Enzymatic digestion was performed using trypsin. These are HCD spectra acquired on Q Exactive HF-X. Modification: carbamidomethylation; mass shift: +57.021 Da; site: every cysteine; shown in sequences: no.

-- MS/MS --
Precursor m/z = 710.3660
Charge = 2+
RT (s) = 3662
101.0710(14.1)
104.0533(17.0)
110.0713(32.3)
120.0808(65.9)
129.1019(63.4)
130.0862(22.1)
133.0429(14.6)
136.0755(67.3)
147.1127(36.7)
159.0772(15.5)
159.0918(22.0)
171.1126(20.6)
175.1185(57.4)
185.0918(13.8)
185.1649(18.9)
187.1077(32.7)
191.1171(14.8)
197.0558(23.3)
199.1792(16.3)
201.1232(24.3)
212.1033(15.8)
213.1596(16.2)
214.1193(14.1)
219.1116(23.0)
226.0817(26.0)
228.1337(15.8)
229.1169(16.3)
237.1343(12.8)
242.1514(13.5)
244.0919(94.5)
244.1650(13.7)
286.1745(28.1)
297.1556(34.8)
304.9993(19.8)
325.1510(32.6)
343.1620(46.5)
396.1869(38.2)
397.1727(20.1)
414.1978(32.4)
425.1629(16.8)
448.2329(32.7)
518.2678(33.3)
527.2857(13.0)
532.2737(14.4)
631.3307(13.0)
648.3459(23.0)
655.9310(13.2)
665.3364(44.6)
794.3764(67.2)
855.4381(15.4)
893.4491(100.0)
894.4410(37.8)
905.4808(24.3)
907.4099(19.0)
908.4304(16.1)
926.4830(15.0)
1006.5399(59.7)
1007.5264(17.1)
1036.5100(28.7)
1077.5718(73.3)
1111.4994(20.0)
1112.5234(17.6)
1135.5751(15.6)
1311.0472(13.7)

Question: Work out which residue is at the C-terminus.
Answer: The residue is arginine (R).

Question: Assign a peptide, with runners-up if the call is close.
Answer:
1) ENVAIVEFGANTR, probability 0.99

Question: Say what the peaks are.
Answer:
- 120.0808: F immonium
- 171.1126: VA internal
- 175.1185: y1
- 185.1649: IV-CO internal
- 201.1232: VE-CO internal
- 213.1596: IV internal
- 214.1193: NV internal
- 226.0817: b2-H2O
- 229.1169: VE internal
- 244.0919: b2
- 325.1510: b3-H2O
- 343.1620: b3
- 396.1869: b4-H2O
- 397.1727: b4-NH3
- 414.1978: b4
- 518.2678: y5
- 527.2857: b5
- 665.3364: y6
- 794.3764: y7
- 893.4491: y8
- 1006.5399: y9
- 1077.5718: y10

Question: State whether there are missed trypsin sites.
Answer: None present.